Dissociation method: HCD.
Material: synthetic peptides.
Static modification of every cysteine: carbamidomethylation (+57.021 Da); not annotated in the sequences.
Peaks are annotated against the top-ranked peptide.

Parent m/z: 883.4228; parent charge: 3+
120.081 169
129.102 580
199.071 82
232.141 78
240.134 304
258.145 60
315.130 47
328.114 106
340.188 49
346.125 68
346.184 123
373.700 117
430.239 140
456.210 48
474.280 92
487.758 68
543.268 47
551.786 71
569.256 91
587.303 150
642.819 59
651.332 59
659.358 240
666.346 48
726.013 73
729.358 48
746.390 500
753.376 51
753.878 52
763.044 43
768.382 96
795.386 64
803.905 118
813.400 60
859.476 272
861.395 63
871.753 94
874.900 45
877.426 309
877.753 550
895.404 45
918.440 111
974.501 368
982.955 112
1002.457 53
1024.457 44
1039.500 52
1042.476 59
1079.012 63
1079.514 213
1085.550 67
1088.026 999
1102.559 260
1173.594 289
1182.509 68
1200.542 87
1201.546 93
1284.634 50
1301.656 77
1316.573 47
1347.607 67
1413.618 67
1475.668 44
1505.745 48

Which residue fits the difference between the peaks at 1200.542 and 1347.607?
The step is 147.065; phenylalanine (F) has residue mass 147.068 and matches it.

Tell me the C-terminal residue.
That is arginine (R).

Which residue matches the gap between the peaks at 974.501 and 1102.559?
The residue matching the gap of 128.058 is glutamine (Q), residue mass 128.059.

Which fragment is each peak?
1088.026 = y20++, 877.753 = precursor-NH3+++, 746.390 = y7, 974.501 = y9, 877.426 = precursor-H2O+++, 240.134 = int(EK-H2O), 1173.594 = y11, 859.476 = y8, 1102.559 = y10, 659.358 = y6, 1079.514 = y20-NH3++, 120.081 = immonium F, 587.303 = y11++, 430.239 = y8++, 346.184 = y3, 803.905 = y15++, 373.700 = y7++, 982.955 = y18++, 918.440 = y17++, 328.114 = b3-H2O, 768.382 = y21+++, 1201.546 = b11 13C, 474.280 = y4, 569.256 = int(PLEND), 1200.542 = b11, 199.071 = b2-H2O, 232.141 = y2, 1301.656 = y12, 551.786 = y10++, 346.125 = b3, 487.758 = y9++, 1347.607 = b12, 795.386 = b7-H2O, 1079.012 = y20-H2O++, 258.145 = int(EK), 813.400 = b7, 642.819 = y12-NH3++, 651.332 = y12++, 1042.476 = b9, 753.878 = y14++ 13C, 1039.500 = y19++, 753.376 = y14++, 1284.634 = y12-NH3, 340.188 = int(PLE), 729.358 = y7-NH3, 456.210 = b4-H2O, 666.346 = b6-H2O, 1505.745 = y14, 315.130 = int(AQD), 543.268 = y10-NH3++, 895.404 = b16++, 1475.668 = b13, 1024.457 = b9-H2O

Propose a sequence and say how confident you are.
ESEKPLENDTGFQAQDISGQKNGR
Conf.: 99%